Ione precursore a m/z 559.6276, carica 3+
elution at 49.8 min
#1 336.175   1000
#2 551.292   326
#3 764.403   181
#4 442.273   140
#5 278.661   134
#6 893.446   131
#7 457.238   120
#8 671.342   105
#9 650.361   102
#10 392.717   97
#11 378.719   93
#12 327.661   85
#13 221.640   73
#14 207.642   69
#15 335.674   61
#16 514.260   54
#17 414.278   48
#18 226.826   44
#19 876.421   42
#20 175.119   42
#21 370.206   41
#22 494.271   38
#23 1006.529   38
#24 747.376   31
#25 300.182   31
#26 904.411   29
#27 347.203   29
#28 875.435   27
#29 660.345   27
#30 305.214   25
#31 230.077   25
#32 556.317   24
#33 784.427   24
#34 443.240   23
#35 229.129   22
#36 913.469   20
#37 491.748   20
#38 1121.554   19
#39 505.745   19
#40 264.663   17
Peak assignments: 175.119 (y1+ +R) | 347.203 (y3+ +TA) | 494.271 (y4+ +F) | 551.292 (y5+ +G) | 650.361 (y6+ +V) | 764.403 (y7+ +N) | 893.446 (y8+ +E) | 1006.529 (y9+ +L) | 1121.554 (y10+ +D) | 442.273 (b1+ +[TMTpro]-H) | 221.640 (b1++) | 556.317 (b2+ +N) | 278.661 (b2++) | 671.342 (b3+ +D) | 336.175 (b3++) | 784.427 (b4+ +L) | 392.717 (b4++) | 913.469 (b5+ +E) | 457.238 (b5++) | 514.260 (b6++ +N) | 229.129 (y2-NH3+) | 747.376 (y7-NH3+) | 875.435 (y8-H2O+) | 876.421 (y8-NH3+) | 327.661 (b3-NH3++) | 505.745 (b6-NH3++) | 414.278 (a1+) | 230.077 (ND internal) | 305.214 (whole tag)
Putative peptide: [TMTpro]-HNDLENVGFTAR - high, 99%
Chemical formula: C66[13C]7H114N20[15N]2O23
Calculated mass: 1675.8603 Da
Precursor mass error: +0.4 ppm
Explained intensity: 87%
Cleavages seen: 10 of 11
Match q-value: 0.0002
Protein's organism: Bdellovibrio bacteriovorus
Neutral mass: 1675.861 Da
Stretches of unproven order: T10-A11

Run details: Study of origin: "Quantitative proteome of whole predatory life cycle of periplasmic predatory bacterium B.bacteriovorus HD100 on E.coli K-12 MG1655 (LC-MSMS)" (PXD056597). Species sampled: Bdellovibrio bacteriovorus HD100. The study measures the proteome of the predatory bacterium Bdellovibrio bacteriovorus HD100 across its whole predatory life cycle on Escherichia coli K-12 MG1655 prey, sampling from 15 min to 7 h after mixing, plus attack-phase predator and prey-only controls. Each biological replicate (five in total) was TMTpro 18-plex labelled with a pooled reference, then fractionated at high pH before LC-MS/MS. Sample conditions: strain: HD100 and K-12 MG1655; material: cell pellet; genotype: wild type; medium: Ca/HEPES buffer. Proteolytic enzyme: trypsin. Note that the instrument was Orbitrap Fusion Lumos.